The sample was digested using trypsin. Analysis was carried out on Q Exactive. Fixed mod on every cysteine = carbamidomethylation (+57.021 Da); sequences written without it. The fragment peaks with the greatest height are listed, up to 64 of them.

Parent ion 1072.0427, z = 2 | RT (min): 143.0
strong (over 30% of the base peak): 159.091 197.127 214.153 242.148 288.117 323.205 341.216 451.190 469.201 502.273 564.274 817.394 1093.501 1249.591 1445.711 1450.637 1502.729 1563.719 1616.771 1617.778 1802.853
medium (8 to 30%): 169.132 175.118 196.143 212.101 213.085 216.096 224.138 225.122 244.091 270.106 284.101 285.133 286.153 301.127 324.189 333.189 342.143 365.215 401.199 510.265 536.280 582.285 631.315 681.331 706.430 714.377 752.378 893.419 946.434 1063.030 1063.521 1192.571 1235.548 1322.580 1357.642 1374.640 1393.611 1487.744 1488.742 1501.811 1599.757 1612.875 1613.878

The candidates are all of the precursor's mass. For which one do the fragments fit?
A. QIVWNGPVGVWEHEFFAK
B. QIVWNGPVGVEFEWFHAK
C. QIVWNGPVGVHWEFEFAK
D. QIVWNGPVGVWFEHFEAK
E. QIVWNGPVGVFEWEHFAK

E, i.e. QIVWNGPVGVFEWEHFAK. The number of matched b and y ions is 10 for A, 11 for B, 10 for C, 10 for D and 14 for E.

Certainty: high, 99%
Peak annotations:
m/z 159.09: imm. W
m/z 169.13: internal-PV-CO
m/z 197.13: internal-PV
m/z 214.15: a_2
m/z 224.14: b_2-H2O
m/z 225.12: b_2-NH3
m/z 242.15: b_2
m/z 285.13: internal-HF
m/z 286.15: internal-VW
m/z 301.13: internal-WN
m/z 323.21: b_3-H2O
m/z 324.19: b_3-NH3
m/z 341.22: b_3
m/z 365.22: y_3
m/z 502.27: y_4
m/z 510.27: b_4-NH3
m/z 631.32: y_5
m/z 681.33: b_6-NH3
m/z 817.39: y_6
m/z 893.42: y_15-NH3++
m/z 946.43: y_7
m/z 1063.03: p-H2O++
m/z 1063.52: p-NH3++
m/z 1093.50: y_8
m/z 1192.57: y_9
m/z 1249.59: y_10
m/z 1445.71: y_12
m/z 1502.73: y_13
m/z 1599.76: y_14-NH3
m/z 1616.77: y_14
m/z 1617.78: y_14 isotope
m/z 1802.85: y_15